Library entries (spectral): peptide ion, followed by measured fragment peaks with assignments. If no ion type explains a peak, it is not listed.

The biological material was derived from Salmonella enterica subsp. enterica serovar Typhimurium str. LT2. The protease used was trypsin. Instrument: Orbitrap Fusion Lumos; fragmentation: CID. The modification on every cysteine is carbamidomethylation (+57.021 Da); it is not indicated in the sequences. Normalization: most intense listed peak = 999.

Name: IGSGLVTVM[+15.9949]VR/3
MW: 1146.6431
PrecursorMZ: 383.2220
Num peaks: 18
260.649 140 y4²⁺
274.188 107 y2
311.173 762 y5²⁺
360.708 82 y6²⁺
361.889 22 p-CH4SO³⁺
377.218 999 p-H2O³⁺
410.240 26 b5-H2O
421.223 339 y3
428.251 357 b5
480.271 98 y9-H2O²⁺
499.324 37 a6
508.782 235 y10-H2O²⁺
509.313 47 b6-H2O
520.291 262 y4
527.319 328 b6
610.356 54 b7-H2O
621.339 372 y5
628.366 55 b7
Assignment confidence: 0.99

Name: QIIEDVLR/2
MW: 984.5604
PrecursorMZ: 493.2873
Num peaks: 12
288.203 636 y2
338.207 438 b3-NH3
372.716 684 y6²⁺
387.271 248 y3
467.251 249 b4-NH3
485.275 285 y4-NH3
502.299 446 y4
582.279 289 b5-NH3
631.340 999 y5
681.344 637 b6-NH3
744.425 330 y6
794.429 320 b7-NH3
Assignment confidence: 0.99

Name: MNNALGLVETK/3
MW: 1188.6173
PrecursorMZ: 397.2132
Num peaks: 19
238.639 248 y4²⁺
248.160 47 y2
295.181 191 y5²⁺
323.692 518 y6²⁺
359.193 36 y3-H2O
377.203 360 y3
380.234 34 y7²⁺
391.210 53 p-H2O³⁺
431.171 740 b4
476.272 999 y4
527.229 38 b5-NH3
529.796 27 y10²⁺
544.255 265 b5
584.249 67 b6-NH3
589.356 98 y5
601.276 543 b6
646.377 814 y6
697.333 69 b7-NH3
714.360 226 b7
Assignment confidence: 0.99

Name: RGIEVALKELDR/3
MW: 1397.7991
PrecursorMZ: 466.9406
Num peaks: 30
175.119 174 y1
242.186 47 int(LK)
290.146 46 y2
313.685 43 b6²⁺
322.174 81 y5-NH3²⁺
330.688 240 y5²⁺
387.230 209 y6²⁺
403.230 238 y3
422.748 104 y7²⁺
428.262 23 a4
456.257 389 b4
460.937 130 p-H2O³⁺
461.268 163 p-NH3³⁺
472.282 370 y8²⁺
486.256 43 int(KELD)
489.790 67 b9-H2O²⁺
498.796 136 b9²⁺
514.262 55 y4-H2O
532.273 999 y4
555.326 273 b5
598.368 29 a6
612.851 506 b11²⁺
621.856 94 y11²⁺
626.362 627 b6
660.368 495 y5
711.450 61 a7
739.446 731 b7
773.451 118 y6
844.487 39 y7
867.540 32 b8
Assignment confidence: 0.99